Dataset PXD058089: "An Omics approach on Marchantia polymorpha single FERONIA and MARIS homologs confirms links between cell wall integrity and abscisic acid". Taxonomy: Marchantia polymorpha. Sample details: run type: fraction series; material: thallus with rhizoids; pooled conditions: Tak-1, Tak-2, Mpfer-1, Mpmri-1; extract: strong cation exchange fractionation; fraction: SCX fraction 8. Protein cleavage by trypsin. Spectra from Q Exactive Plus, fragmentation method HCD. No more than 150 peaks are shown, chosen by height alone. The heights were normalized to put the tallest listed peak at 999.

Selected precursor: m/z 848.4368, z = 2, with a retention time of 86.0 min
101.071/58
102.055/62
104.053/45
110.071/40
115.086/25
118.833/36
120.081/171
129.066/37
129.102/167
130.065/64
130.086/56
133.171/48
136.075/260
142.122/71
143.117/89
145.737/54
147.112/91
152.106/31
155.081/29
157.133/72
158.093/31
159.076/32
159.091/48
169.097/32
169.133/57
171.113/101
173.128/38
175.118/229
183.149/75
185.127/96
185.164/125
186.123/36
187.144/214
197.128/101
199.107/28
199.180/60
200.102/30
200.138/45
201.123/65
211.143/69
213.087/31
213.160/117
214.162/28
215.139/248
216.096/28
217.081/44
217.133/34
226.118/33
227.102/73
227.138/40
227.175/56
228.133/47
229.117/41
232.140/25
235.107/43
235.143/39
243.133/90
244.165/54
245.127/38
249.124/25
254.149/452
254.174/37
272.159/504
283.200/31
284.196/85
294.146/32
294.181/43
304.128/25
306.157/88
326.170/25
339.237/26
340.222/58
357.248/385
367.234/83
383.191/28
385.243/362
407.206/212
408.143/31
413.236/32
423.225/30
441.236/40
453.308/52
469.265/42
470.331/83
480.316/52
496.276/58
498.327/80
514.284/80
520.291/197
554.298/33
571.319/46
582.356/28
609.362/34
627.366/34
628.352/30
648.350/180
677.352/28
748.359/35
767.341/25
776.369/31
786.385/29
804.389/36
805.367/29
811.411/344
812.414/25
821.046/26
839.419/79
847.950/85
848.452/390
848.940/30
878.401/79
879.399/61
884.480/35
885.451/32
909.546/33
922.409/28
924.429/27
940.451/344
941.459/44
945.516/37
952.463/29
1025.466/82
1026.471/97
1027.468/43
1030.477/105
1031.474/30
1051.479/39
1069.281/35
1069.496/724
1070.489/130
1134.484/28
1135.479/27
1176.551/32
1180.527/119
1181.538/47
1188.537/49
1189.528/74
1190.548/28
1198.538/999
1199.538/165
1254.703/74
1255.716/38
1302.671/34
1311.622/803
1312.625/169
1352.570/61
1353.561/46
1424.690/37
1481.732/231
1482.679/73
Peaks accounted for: 101.071 imm Q, 102.055 imm E, 104.053 imm M, 136.075 imm Y, 143.117 internal-GL-CO, 158.093 y1-NH3, 159.076 internal-TG, 171.113 internal-GL, 175.118 y1, 187.144 a2, 197.128 b2-H2O, 199.180 internal-LL-CO, 215.139 b2, 227.175 internal-LL, 243.133 internal-LE, 244.165 a3, 254.149 b3-H2O, 272.159 b3, 284.196 internal-GLL, 306.157 y2, 357.248 a4, 367.234 b4-H2O, 385.243 b4, 407.206 y3, 413.236 internal-GLLE, 470.331 a5, 480.316 b5-H2O, 498.327 b5, 520.291 y4, 609.362 b6-H2O, 627.366 b6, 648.350 y5, 811.411 y6, 812.414 y6 iso1, 839.419 prec-H2O 2+, 885.451 b8, 940.451 y7, 941.459 y7 iso1, 1051.479 y8-H2O, 1069.496 y8, 1180.527 y9-H2O, 1181.538 y9-H2O iso1, 1198.538 y9, 1199.538 y9 iso1, 1311.622 y10, 1312.625 y10 iso1, 1481.732 y12
Peptide candidates: {"LTGLLEEEYQLTMR": "very strong"}
Modifications: none
Chemical formula: C74H122N18O25S
Theoretical neutral mass: 1694.8549 Da
Explained intensity: 62%
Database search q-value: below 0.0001
From protein: GS catalytic domain-containing protein (Mp_5g24520, A0AAF6BLV0)
Organism: Marchantia polymorpha
Measured neutral mass: 1694.859 Da
Residues the ladder does not order: L1-T2